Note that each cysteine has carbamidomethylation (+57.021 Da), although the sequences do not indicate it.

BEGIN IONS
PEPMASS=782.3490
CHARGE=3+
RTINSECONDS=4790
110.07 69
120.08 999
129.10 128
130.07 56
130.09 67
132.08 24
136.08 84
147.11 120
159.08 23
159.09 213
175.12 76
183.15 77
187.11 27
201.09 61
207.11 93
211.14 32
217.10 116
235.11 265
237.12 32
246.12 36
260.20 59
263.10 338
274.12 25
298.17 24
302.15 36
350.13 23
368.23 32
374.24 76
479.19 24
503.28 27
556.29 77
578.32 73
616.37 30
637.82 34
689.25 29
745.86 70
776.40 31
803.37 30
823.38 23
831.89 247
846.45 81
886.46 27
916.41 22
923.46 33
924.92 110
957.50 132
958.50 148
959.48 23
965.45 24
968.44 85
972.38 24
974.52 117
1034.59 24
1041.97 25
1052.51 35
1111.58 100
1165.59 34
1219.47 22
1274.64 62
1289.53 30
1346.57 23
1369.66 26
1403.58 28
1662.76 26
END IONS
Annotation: 147.11 = y_1 +K, 260.20 = y_2 +L, 374.24 = y_3 +N, 503.28 = y_4 +E, 616.37 = y_5 +L, 846.45 = y_7 +ET, 974.52 = y_8 +Q, 1111.58 = y_9 +H, 556.29 = y_9^2, 1274.64 = y_10 +Y, 637.82 = y_10^2, 745.86 = y_12^2 +SE, 803.37 = y_13^2 +D, 1662.76 = y_14 +G, 831.89 = y_14^2, 924.92 = y_15^2 +W, 968.44 = y_16^2 +S, 1041.97 = y_17^2 +F, 263.10 = b_2 +FD, 129.10 = y_1-18, 130.09 = y_1-17, 957.50 = y_8-17, 916.41 = y_15-17^2, 479.19 = b_4-18, 235.11 = a_2, 246.12 = internal SW-28, 274.12 = internal SW, 350.13 = internal DFS, 110.07 = immonium H, 120.08 = immonium F, 136.08 = immonium Y, 159.09 = immonium W, 958.50 = y_8-17 isotope
Suggested sequence: FDFSWGDSEYHQETLENLK [99%]
Formula: C106H145N25O36; Mass error: -1.4 ppm; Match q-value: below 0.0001; Source protein: Pyruvate kinase (A0A3Q7IMV7); Location: 566-584; Measured neutral mass: 2344.025 Da; Order taken from the database: F1-D2, S8-E9, E13-T14
Another precursor seems to contribute: EAIGEVSYGAGFIEFSAEEGKR (3+), giving 175.12 = y_1, 201.09 = b_2, 776.40 = y_7, 923.46 = y_8, 1052.51 = y_9, 1165.59 = y_10

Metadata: The sample analysed here came from Solanum lycopersicum. The enzyme used for digestion was trypsin. Tandem mass spectra were obtained on Q Exactive.